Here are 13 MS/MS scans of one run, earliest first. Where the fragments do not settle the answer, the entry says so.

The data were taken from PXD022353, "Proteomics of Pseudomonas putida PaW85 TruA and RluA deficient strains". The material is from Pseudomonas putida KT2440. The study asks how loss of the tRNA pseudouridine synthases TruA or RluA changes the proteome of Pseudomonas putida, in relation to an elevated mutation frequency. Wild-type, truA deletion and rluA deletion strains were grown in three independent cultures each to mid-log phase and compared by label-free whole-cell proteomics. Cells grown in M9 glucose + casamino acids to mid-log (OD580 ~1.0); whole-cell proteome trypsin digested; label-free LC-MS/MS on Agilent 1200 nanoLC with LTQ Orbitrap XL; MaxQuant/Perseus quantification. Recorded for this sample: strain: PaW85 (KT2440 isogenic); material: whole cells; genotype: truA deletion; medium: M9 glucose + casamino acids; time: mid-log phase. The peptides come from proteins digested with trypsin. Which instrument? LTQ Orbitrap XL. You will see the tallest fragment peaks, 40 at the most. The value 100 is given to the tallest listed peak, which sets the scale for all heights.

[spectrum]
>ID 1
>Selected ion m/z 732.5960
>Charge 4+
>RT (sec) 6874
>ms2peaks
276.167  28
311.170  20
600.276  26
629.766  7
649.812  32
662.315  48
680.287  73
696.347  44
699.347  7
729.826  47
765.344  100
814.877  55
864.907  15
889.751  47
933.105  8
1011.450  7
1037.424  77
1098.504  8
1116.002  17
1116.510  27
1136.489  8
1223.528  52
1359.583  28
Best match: MKEGIHPNYEVVAVTC[+57.0215]SC[+57.0215]GNKFETR with an M+1 precursor
Assignment confidence: highly likely
Mods: carbamidomethylation on C16 and carbamidomethylation on C18
Formula: C124H196N36O40S3
Protein's organism: Pseudomonas putida
What each peak is: 765.34 -> y13(2+), 680.29 -> y11(2+), 814.88 -> y14(2+), 889.75 -> y23(3+), 729.83 -> y12(2+), 696.35 -> b6, 649.81 -> b11(2+), 1359.58 -> y11, 276.17 -> y2, 1116.51 -> y19(2+) 13C, 600.28 -> b10(2+), 1116.00 -> y19(2+), 1098.50 -> y9, 629.77 -> y10(2+), 1011.45 -> y8, 699.35 -> b12(2+)

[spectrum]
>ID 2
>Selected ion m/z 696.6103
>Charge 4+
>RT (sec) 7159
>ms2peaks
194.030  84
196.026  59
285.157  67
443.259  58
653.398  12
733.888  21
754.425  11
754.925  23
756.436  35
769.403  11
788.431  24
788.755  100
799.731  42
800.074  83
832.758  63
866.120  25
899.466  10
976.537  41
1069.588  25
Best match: GQVVGEGKGGNPYAPDRSNPFPLPAQK with an M+3 precursor
Assignment confidence: highly likely
Mods: none
Formula: C123H190N36O38
Protein's organism: Pseudomonas putida
What each peak is: 285.16 -> b3, 832.76 -> y24(3+), 443.26 -> y4, 799.73 -> y23(3+), 733.89 -> y13(2+), 653.40 -> y6, 769.40 -> y14(2+), 899.47 -> y16(2+)

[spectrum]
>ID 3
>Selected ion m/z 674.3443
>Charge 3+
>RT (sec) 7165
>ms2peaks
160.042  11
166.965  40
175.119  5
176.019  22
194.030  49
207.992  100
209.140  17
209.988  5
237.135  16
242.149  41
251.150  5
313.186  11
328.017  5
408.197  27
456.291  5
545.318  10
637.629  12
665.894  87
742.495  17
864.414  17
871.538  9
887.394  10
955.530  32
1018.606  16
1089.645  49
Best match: HVAAGHNQYSPMTGLPALR with an M+1 precursor
Assignment confidence: highly likely
Next best: HIGAGHNQYSPMTGLPALR with an M+1 precursor (less likely)
Mods: none
Formula: C88H138N28O25S
Protein's organism: Pseudomonas putida
What each peak is (best match): 955.53 -> y9, 408.20 -> b8(2+), 209.14 -> a2, 237.14 -> b2, 175.12 -> y1, 456.29 -> y4

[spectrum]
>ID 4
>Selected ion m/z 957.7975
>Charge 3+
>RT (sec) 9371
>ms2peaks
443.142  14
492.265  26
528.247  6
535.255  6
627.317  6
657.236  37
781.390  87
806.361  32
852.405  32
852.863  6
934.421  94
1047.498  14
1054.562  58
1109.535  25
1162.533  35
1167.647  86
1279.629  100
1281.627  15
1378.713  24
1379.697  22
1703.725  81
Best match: RQNLDISVGALPDDDVDIGAGTEGSAER with an M+1 precursor
Assignment confidence: highly likely
Mods: none
Formula: C117H192N36O48
Protein's organism: Pseudomonas putida
What each peak is: 934.42 -> y10, 1167.65 -> b11, 1703.73 -> y17, 1054.56 -> b10, 657.24 -> int PDDDVD, 1162.53 -> y12, 806.36 -> y8, 492.27 -> b9(2+), 443.14 -> int PDDD, 1047.50 -> y11, 627.32 -> b5

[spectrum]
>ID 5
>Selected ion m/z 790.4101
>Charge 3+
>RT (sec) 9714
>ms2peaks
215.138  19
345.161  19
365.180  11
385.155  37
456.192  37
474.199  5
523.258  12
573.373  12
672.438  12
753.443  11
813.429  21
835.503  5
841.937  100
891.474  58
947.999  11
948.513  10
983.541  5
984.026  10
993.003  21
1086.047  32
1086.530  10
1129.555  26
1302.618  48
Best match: ELC[+57.0215]ALVGPLISTSC[+57.0215]NPGGRPAAK with an M+1 precursor
Assignment confidence: highly likely
Mods: carbamidomethylation on C3 and carbamidomethylation on C14
Formula: C100H170N30O32S2
Protein's organism: Pseudomonas putida
What each peak is: 841.94 -> y17(2+), 891.47 -> y18(2+), 1302.62 -> y13, 385.16 -> b3-H2O, 456.19 -> b4-H2O, 813.43 -> y16(2+), 345.16 -> int LC[+57.0215]A, 215.14 -> a2, 753.44 -> y8, 948.00 -> y19(2+), 474.20 -> b4, 983.54 -> y20(2+)

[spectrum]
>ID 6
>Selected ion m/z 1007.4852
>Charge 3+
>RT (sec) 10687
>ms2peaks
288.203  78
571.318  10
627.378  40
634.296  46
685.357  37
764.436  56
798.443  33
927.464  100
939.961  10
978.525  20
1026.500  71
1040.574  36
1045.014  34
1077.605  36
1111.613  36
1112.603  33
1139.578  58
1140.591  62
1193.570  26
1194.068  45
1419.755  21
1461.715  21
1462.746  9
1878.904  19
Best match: YGYIHPEDNPNNWGADVVVDHPLELR with an M+1 precursor
Assignment confidence: highly likely
Mods: none
Formula: C136H195N37O42
Protein's organism: Pseudomonas putida
What each peak is: 288.20 -> y2, 764.44 -> y6, 634.30 -> b5, 1194.07 -> y21(2+) 13C, 627.38 -> y5, 1077.61 -> y9, 1193.57 -> y21(2+), 1419.76 -> y13, 978.53 -> y8

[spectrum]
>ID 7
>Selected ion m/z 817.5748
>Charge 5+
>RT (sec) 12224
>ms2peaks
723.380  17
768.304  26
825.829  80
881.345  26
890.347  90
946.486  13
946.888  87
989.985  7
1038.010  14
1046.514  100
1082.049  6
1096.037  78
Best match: KKSPYSMDANLLHISYEGGVLEDTWTEHEEDM[+15.9949]WR with an M+1 precursor
Assignment confidence: about even
Next best: KKSPYSMDAN[+0.9840]LLHISYEGGVLEDTWTEHEEDM[+15.9949]WR (less likely)
What each peak is (best match): 1046.51 -> b19(2+), 890.35 -> y13(2+), 946.89 -> y14(2+), 825.83 -> y12(2+), 1096.04 -> b20(2+), 881.35 -> y6, 768.30 -> y11(2+), 1038.01 -> b19-NH3(2+)

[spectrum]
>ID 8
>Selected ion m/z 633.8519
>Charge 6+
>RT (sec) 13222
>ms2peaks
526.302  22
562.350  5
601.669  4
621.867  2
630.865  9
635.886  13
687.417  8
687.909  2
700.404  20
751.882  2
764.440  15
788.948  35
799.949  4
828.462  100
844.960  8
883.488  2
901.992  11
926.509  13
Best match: LAESHKPLVATLLAEDAALSSTPEAYLKLHLLSHR with an M+3 precursor
Assignment confidence: about even
What each peak is: 788.95 -> y13(2+), 526.30 -> y13(3+), 926.51 -> y16(2+), 630.87 -> b12(2+), 844.96 -> b16(2+), 687.42 -> b13(2+), 621.87 -> b12-H2O(2+), 883.49 -> y24(3+)

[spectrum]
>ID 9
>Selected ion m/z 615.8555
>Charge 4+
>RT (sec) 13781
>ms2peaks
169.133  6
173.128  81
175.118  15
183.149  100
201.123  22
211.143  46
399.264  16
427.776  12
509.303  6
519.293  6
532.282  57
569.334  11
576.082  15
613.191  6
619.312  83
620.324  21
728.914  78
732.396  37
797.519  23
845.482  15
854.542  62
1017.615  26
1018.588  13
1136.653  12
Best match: SAPILELKDLDVFYGPIQALKK with an M+2 precursor
Assignment confidence: about even
What each peak is: 854.54 -> y8, 1017.62 -> y9, 797.52 -> y7, 399.26 -> y7(2+), 427.78 -> y8(2+), 509.30 -> y9(2+)

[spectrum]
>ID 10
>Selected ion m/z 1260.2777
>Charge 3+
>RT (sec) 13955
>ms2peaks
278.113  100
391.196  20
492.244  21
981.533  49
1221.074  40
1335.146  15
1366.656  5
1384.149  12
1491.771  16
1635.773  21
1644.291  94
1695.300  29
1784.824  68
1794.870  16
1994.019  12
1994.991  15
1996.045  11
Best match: YNITPEFFVQVGAFEQNPSNLETGN[+0.9840]GFKLSGSGTK
Assignment confidence: about even
What each peak is: 278.11 -> b2, 1644.29 -> y31(2+), 981.53 -> y10, 1221.07 -> y24(2+), 492.24 -> b4, 1635.77 -> y31-NH3(2+), 391.20 -> b3, 1794.87 -> y18, 1366.66 -> y14-NH3

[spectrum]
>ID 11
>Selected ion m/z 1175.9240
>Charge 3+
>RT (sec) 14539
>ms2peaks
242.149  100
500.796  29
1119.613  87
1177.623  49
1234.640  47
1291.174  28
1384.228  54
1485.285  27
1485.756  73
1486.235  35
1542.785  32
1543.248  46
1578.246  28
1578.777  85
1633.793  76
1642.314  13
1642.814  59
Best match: LQQADSDWIDDGLQLVEQGQLGDGLKEELRR with an M+1 precursor
Assignment confidence: about even
What each peak is: 242.15 -> b2, 1119.61 -> y20(2+), 1633.79 -> y29-NH3(2+), 1642.81 -> y29(2+) 13C, 1384.23 -> y24(2+), 1234.64 -> y22(2+), 1542.79 -> y27(2+), 500.80 -> y8(2+), 1291.17 -> y23(2+), 1642.31 -> y29(2+)

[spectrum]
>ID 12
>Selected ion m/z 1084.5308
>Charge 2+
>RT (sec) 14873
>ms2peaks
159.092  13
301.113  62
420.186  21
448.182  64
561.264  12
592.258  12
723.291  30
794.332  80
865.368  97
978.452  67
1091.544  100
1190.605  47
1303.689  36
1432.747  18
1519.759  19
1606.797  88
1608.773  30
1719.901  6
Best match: GDQFISSELVLLAAMDENSK with an M+1 precursor
Assignment confidence: almost certain
Mods: none
Formula: C93H151N23O34S
Protein's organism: Pseudomonas putida
What each peak is: 1091.54 -> y10, 865.37 -> y8, 1606.80 -> y15, 794.33 -> y7, 978.45 -> y9, 448.18 -> b4, 301.11 -> b3, 1190.61 -> y11, 1303.69 -> y12, 723.29 -> y6, 420.19 -> a4, 1519.76 -> y14, 1432.75 -> y13, 561.26 -> b5, 592.26 -> y5

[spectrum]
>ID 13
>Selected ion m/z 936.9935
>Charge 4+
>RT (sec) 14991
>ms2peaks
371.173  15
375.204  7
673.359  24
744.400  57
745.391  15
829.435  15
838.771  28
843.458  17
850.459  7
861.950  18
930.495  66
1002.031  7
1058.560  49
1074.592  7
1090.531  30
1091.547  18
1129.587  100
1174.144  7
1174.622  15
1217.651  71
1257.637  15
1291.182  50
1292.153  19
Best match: QMGVPVHINIEEIRKPELDGM[+15.9949]LVAQSVAQQLER with an M+1 precursor
Assignment confidence: less likely
Next best: QM[+15.9949]GVPVHINIEEIRKPELDGMLVAQSVAQQLER with an M+1 precursor (less likely)
What each peak is (best match): 1129.59 -> y10, 930.50 -> y8, 744.40 -> y6, 1058.56 -> y9, 673.36 -> y5, 1091.55 -> b19-NH3(2+), 843.46 -> y7